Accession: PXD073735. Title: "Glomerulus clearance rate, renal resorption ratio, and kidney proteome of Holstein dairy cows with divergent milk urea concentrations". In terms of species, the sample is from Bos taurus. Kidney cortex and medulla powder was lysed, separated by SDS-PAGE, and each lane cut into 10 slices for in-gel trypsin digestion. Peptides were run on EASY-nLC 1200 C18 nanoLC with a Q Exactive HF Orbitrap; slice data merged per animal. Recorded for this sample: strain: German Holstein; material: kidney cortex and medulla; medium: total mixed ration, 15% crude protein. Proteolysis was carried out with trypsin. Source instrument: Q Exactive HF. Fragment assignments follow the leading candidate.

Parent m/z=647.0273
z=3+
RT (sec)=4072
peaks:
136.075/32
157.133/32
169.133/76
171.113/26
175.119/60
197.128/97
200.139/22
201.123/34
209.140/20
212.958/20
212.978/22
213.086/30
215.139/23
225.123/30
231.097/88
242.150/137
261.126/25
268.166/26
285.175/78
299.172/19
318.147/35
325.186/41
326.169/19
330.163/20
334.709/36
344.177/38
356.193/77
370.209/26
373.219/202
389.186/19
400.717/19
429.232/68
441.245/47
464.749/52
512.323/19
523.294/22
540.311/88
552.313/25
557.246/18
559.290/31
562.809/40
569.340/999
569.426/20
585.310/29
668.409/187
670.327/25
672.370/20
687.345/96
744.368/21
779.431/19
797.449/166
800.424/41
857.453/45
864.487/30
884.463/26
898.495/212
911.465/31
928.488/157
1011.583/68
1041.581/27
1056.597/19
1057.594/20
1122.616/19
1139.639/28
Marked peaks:
y1 175.119
y3 373.219
y5 569.340
y5++ 285.175
y6 668.409
y6++ 334.709
y7 797.449
y8 898.495
y9 1011.583
y11 1139.639
b2 242.150
b3 370.209
b4 441.245
b5 540.311
b6 687.345
b7 800.424
b8 857.453
b9 928.488
b10 1041.581
y3-NH3 356.193
y5-NH3 552.313
y7-H2O 779.431
y11-NH3 1122.616
b2-NH3 225.123
b5-NH3 523.294
b6-NH3 670.327
b9-CH4SO 864.487
b9-NH3 911.465
internal VP-CO 169.133
internal AV 171.113
internal VP 197.128
internal TE-H2O 213.086
internal LT 215.139
internal TE 231.097
internal M(+15.99)L 261.126
internal QAV 299.172
internal AVM(+15.99) 318.147
internal EVP 326.169
internal TEV 330.163
internal M(+15.99)LGA 389.186
Peptide matches:
* LQQAVM(+15.99)LGALTEVPVPTR: secure, 99%
Chemical formula: C85H147N23O26S; Monoisotopic mass: 1938.0608 Da; Precursor error: -0.4 ppm; Explained intensity: 83%; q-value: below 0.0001